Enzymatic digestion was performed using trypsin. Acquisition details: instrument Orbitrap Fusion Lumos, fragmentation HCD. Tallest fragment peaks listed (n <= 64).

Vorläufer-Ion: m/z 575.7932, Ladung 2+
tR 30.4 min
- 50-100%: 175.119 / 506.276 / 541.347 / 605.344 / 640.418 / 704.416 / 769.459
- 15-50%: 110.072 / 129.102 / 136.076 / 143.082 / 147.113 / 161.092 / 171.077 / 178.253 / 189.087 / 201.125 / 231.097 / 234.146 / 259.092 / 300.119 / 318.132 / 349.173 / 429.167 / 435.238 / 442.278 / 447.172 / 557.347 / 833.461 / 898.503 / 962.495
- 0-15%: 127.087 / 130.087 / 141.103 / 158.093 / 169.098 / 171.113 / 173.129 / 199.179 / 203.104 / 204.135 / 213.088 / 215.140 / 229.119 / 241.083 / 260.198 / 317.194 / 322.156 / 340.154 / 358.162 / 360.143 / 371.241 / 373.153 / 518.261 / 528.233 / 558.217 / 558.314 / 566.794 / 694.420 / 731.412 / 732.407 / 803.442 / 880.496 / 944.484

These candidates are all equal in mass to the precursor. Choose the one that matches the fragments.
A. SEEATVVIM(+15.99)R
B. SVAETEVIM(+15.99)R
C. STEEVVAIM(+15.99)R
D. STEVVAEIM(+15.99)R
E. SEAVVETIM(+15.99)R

(C)
Matched b and y ion counts: 4 for A, 3 for B, 11 for C, 7 for D and 3 for E.

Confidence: firm
Annotated peaks: 158.093 is y1-NH3+, 161.092 is a2+, 171.077 is b2-H2O+, 171.113 is int. VA, 175.119 is y1+, 189.087 is b2+, 201.125 is int. EV-CO, 203.104 is int. TE-CO, 213.088 is int. TE-H2O, 229.119 is int. EV, 231.097 is int. TE, 241.083 is int. EE-H2O, 259.092 is int. EE, 300.119 is b3-H2O+, 318.132 is b3+, 322.156 is y2+, 358.162 is int. EEV, 360.143 is int. TEE, 371.241 is y3-CH4SO+, 429.167 is b4-H2O+, 435.238 is y3+, 442.278 is y4-CH4SO+, 447.172 is b4+, 506.276 is y4+, 528.233 is b5-H2O+, 541.347 is y5-CH4SO+, 605.344 is y5+, 640.418 is y6-CH4SO+, 704.416 is y6+, 769.459 is y7-CH4SO+, 833.461 is y7+, 898.503 is y8-CH4SO+, 944.484 is y8-H2O+, 962.495 is y8+